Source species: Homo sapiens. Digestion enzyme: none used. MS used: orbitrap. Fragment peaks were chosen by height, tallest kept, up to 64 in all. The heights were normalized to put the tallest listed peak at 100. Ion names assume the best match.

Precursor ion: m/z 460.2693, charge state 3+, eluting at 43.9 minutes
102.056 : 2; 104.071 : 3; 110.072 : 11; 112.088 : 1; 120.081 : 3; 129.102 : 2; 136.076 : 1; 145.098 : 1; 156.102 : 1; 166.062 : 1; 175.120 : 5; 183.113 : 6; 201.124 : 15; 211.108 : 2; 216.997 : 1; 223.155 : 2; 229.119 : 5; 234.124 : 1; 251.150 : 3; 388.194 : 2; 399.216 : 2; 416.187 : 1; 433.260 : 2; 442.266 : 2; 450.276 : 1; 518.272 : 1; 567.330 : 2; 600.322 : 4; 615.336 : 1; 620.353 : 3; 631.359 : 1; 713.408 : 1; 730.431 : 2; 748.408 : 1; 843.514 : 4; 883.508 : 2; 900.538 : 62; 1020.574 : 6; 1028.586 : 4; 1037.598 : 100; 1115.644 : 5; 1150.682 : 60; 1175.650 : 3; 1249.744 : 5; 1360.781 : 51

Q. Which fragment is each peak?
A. 1037.598 y_9; 900.538 y_8; 1150.682 y_10; 201.124 a_2; 110.072 imm(H); 1020.574 y_9-NH3; 229.119 b_2; 175.120 y_1; 1249.744 y_11; 600.322 y_5-NH3; 843.514 y_7; 251.150 internal LH; 211.108 b_2-H2O; 883.508 y_8-NH3; 730.431 y_6; 223.155 internal LH-CO; 102.056 a_1; 567.330 y_10-NH3^2; 713.408 y_6-NH3; 631.359 b_6-H2O; 112.088 imm(R-NH3); 518.272 b_5-H2O

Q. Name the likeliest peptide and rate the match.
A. EVLHGLIGRTQR
Match confidence: secure, 99%

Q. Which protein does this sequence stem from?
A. Ceramide kinase (CERK, Q8TCT0), residues 202 to 213.

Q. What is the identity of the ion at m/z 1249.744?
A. m/z 1249.744 is assigned as y_11, that is, the last 11 residues (VLHGLIGRTQR), charge 1+.

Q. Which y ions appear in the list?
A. y1, y6, y7, y8, y9, y10 and y11.

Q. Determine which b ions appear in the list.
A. b2.